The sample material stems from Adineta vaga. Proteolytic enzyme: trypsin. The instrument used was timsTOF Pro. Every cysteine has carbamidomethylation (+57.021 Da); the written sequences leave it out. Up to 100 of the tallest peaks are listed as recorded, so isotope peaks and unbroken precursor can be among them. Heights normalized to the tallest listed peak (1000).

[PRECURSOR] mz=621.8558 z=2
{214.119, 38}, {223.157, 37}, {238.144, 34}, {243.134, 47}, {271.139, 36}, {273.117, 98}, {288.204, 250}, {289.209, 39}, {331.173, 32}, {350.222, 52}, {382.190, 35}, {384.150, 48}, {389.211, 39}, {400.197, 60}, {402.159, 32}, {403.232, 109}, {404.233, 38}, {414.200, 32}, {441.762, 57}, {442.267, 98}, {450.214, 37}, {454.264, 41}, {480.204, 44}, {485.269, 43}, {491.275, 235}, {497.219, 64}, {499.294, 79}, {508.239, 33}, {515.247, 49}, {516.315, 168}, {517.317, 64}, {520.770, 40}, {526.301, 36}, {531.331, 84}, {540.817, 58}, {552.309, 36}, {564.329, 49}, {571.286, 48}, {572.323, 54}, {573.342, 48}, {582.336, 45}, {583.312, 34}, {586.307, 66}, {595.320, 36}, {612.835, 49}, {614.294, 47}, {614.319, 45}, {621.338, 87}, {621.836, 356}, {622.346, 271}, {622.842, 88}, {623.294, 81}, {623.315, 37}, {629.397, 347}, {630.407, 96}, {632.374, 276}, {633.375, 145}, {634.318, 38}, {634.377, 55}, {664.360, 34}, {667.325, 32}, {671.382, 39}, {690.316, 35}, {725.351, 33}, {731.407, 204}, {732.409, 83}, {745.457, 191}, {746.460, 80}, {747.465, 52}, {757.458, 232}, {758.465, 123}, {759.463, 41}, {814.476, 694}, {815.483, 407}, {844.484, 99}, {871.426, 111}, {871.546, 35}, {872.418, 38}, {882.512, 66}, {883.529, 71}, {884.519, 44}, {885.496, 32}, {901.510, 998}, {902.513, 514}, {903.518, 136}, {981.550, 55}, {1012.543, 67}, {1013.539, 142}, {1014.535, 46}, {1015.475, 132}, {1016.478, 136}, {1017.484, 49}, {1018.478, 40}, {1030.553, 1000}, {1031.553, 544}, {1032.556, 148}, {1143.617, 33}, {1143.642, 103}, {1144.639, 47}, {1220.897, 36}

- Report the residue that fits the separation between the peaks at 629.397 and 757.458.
  Observed 128.061, residue mass 128.059, matched to glutamine (Q).

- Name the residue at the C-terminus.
  Arginine, symbol R.

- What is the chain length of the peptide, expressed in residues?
  Peptide length = 11 residues.

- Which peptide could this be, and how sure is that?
  VLESGQLLDIR
Est. probability: 99%

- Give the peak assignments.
  243.134 internal LE, 288.204 y2, 289.209 y2 iso1, 403.232 y3, 404.233 y3 iso1, 499.294 y4-17, 516.315 y4, 517.317 y4 iso1, 572.323 y10(2+), 614.319 b6, 629.397 y5, 757.458 y6, 758.465 y6 iso1, 759.463 y6 iso2, 814.476 y7, 815.483 y7 iso1, 901.510 y8, 902.513 y8 iso1, 903.518 y8 iso2, 1012.543 y9-18, 1013.539 y9-17, 1014.535 y9-17 iso1, 1030.553 y9, 1031.553 y9 iso1, 1032.556 y9 iso2, 1143.642 y10, 1144.639 y10 iso1

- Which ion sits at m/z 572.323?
  The m/z 572.323 peak is y10(2+), meaning the last 10 residues (LESGQLLDIR), charge 2+.